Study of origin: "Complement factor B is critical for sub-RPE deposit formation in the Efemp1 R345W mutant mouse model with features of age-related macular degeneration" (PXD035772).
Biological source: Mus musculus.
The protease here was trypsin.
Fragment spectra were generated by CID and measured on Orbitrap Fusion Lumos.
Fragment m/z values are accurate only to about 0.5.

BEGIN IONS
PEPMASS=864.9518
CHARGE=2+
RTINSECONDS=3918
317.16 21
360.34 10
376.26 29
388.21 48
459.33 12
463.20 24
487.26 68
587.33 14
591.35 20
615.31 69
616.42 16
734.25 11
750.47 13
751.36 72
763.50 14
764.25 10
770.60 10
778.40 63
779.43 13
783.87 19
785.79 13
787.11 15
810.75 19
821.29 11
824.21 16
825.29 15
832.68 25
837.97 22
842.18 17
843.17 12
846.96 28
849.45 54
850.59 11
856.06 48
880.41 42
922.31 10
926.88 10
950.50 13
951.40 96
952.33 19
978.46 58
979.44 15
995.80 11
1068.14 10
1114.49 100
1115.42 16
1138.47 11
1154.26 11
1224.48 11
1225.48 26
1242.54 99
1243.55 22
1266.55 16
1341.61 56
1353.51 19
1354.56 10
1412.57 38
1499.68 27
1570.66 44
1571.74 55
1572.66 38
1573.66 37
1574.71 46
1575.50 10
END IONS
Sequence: [TMT6plex]-SAVQYAEC[Carbamidomethyl]QSK[TMT6plex] (99%)
Elemental formula: C68[13C]8H123N17[15N]2O24S | Mass error: -1.6 ppm | Share of listed intensity explained: 68% | Bonds covered: 10 of 10 | Protein: Beta-mannosidase (Manba, Q8K2I4)
Peak assignments:
m/z 317.16: b1
m/z 360.34: a2
m/z 376.26: y1
m/z 388.21: b2
m/z 459.33: a3
m/z 463.20: y2
m/z 487.26: b3
m/z 587.33: a4
m/z 591.35: y3
m/z 615.31: b4
m/z 616.42: b4 13C
m/z 734.25: y4-NH3
m/z 751.36: y4
m/z 778.40: b5
m/z 779.43: b5 13C
m/z 849.45: b6
m/z 850.59: b6 13C
m/z 856.06: precursor-H2O++
m/z 880.41: y5
m/z 950.50: a7
m/z 951.40: y6
m/z 952.33: y6 13C
m/z 978.46: b7
m/z 979.44: b7 13C
m/z 1114.49: y7
m/z 1115.42: y7 13C
m/z 1138.47: b8
m/z 1225.48: y8-NH3
m/z 1242.54: y8
m/z 1243.55: y8 13C
m/z 1266.55: b9
m/z 1341.61: y9
m/z 1353.51: b10
m/z 1354.56: b10 13C
m/z 1412.57: y10